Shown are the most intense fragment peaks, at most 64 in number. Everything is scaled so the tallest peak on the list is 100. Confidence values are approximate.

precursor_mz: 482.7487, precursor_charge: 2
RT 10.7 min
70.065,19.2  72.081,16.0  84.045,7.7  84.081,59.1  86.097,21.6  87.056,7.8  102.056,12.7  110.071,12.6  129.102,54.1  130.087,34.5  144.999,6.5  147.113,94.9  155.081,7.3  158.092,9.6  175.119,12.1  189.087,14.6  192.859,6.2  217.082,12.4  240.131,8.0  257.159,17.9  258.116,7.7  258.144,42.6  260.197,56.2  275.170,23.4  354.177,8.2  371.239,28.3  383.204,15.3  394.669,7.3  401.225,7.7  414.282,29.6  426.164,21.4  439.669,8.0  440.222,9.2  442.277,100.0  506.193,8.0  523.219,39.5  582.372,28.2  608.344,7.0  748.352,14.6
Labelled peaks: 147.113: y1, 275.170: y2, 426.164: y3, 523.219: y4, 354.177: y6^2, 371.239: b3, 442.277: b4, 129.102: y1-H2O, 130.087: y1-NH3, 257.159: y2-H2O, 258.144: y2-NH3, 506.193: y4-NH3, 414.282: a4, 70.065: imm(P), 84.045: imm(Q-NH3), 84.081: imm(K-NH3), 86.097: imm(L/I)
Putative peptide: RTIAPC(+47.98)QK
Chance of being right: 90%
Modified residues: trioxidation on C6
Theoretical neutral mass: 963.4808 Da
Error: +2.2 ppm
Share of listed intensity explained: 68%
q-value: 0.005

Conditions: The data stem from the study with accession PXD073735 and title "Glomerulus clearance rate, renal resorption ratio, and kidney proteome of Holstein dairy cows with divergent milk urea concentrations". The biological source of the sample is Bos taurus. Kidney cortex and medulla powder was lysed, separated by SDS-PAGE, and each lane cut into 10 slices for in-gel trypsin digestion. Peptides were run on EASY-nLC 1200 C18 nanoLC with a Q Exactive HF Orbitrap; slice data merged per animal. Sample conditions: strain: German Holstein; material: kidney cortex and medulla; medium: total mixed ration, 15% crude protein. Proteins were digested with trypsin. Instrument of acquisition: Q Exactive HF.